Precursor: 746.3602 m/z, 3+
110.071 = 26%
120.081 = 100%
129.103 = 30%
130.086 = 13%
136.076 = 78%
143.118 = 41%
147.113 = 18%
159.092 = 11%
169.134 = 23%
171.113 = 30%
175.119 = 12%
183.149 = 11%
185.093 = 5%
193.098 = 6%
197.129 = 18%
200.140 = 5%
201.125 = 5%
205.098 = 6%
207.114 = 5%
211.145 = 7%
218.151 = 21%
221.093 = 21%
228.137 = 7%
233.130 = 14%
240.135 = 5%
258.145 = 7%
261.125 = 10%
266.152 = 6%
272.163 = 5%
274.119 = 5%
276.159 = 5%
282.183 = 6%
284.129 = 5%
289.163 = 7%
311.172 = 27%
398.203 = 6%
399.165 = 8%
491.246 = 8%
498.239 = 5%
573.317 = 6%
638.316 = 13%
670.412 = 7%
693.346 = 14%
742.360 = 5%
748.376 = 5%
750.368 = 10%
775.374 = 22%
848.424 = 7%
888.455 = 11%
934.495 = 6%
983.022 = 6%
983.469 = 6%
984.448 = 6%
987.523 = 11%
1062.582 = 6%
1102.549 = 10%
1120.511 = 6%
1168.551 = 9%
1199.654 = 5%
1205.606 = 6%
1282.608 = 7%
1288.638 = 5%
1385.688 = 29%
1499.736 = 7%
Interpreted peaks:
- 120.081: immonium F
- 136.076: immonium Y
- 129.103: y1-H2O+
- 1385.688: y12+
- 311.172: PVN internal
- 110.071: immonium H
- 169.134: PV-CO internal
- 775.374: y7+
- 218.151: y2+
- 221.093: b2+
- 197.129: PV internal
- 147.113: y1+
- 693.346: y12++
- 638.316: y6+
- 130.086: y1-NH3+
- 987.523: y9+
- 159.092: immonium W
- 888.455: y8+
- 1102.549: y10+
- 750.368: y13++
- 491.246: y5+
- 399.165: PWD internal
- 848.424: y15++
- 1499.736: y13+
- 398.203: SPVN internal
- 193.098: a2+
- 205.098: GF internal
- 201.125: y2-NH3+
- 185.093: SP internal
- 200.140: y2-H2O+
- 1288.638: y11+
- 748.376: PWDVIH internal
Call: YGFSSPVNPWDVIHFTGDAK
Reliability: very strong
Other contenders: -
Modified residues: none
Calculated mass: 2236.0589 Da
Share of listed intensity explained: 68%
Cleavages seen: 13 of 19
Measured neutral mass: 2236.059 Da
Order taken from the database: Y1-G2, F3-S5, P6-V7, T16-D18

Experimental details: Proteolytic enzyme: trypsin. Fragmentation technique: HCD.